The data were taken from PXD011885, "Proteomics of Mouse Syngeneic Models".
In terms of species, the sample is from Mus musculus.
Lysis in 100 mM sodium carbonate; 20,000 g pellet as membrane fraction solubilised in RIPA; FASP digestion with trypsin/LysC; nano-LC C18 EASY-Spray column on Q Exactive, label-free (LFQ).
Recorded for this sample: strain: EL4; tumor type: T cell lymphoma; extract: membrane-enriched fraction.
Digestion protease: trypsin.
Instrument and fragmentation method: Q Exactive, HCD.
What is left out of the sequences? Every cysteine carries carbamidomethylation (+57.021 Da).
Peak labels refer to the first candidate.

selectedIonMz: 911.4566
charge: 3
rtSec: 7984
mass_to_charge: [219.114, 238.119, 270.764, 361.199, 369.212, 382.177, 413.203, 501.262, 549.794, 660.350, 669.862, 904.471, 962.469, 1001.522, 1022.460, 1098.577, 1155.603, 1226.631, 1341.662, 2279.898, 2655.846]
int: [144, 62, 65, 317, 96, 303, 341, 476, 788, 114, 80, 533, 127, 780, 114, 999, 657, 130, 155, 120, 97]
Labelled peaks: 361.199 y2+ | 660.350 y5+ | 904.471 y7+ | 1001.522 y8+ | 501.262 y8++ | 1098.577 y9+ | 549.794 y9++ | 1155.603 y10+ | 1226.631 y11+ | 1341.662 y12+ | 219.114 b2+ | 382.177 b3+ | 369.212 internal PSAL | 413.203 internal PSLD
Sequence: FAYAPSALEGSPSLDAGPPPFGLEWR (0.90)
Mods: none
Elemental formula: C128H182N30O37
Calculated monoisotopic mass: 2731.3282 Da
Matched intensity: 90%
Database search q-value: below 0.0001
Neutral mass: 2731.348 Da
Residues the ladder does not order: F1-A2, A4-L14, P20-F21, G22-E24, W25-R26